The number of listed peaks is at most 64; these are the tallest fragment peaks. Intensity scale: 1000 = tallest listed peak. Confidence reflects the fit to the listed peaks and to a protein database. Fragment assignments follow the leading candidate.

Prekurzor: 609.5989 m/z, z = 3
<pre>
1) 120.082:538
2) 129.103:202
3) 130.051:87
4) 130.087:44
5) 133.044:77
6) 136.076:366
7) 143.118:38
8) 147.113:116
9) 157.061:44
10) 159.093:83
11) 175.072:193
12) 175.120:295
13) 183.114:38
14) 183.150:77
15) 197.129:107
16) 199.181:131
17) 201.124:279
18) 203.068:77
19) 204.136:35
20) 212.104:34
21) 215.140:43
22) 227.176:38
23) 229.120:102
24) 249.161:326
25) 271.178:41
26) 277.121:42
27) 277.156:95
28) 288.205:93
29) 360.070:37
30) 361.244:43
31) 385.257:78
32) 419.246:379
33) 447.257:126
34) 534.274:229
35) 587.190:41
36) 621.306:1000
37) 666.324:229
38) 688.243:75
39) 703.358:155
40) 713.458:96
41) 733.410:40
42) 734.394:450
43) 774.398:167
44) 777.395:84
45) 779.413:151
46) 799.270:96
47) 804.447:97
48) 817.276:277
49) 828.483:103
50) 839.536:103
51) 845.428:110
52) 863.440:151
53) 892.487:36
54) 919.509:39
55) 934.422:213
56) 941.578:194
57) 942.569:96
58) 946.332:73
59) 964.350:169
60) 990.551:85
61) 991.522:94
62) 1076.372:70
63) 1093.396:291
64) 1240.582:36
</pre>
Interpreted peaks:
| m/z | ion |
|---|---|
| 120.08 | Imm-F |
| 133.04 | Imm-C(cam) |
| 175.07 | a2+ |
| 175.12 | y1+ |
| 183.11 | int IS-H2O |
| 201.12 | int IS |
| 203.07 | b2+ |
| 271.18 | y2-NH3+ |
| 277.12 | int EF |
| 288.21 | y2+ |
| 419.25 | y3+ |
| 534.27 | y4+ |
| 587.19 | b5+ |
| 621.31 | y5+ |
| 688.24 | b6+ |
| 734.39 | y6+ |
| 799.27 | b7-H2O+ |
| 817.28 | b7+ |
| 845.43 | y7-H2O+ |
| 863.44 | y7+ |
| 946.33 | b8-H2O+ |
| 964.35 | b8+ |
| 1093.40 | b9+ |
| 1240.58 | y10+ |
ID: DSSC(+57.02)HTEFEISDMLR
Certainty: 0.99
PTMs: carbamidomethylation on C4 | Cleavages seen: 11 of 14 | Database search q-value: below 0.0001 | Observed mass: 1825.775 Da | Residues whose order the peaks leave open: D1-S2, S3-H5

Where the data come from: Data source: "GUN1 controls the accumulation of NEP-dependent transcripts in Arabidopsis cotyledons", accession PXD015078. Material from Arabidopsis thaliana was analysed. Recorded for this sample: strain: Col-0; genotype: wild type; material: seedlings (cotyledons); treatment: lincomycin; time: 6 days after sowing; extract: soluble protein fraction. Protease for the digest: trypsin. MS/MS acquired on Q Exactive.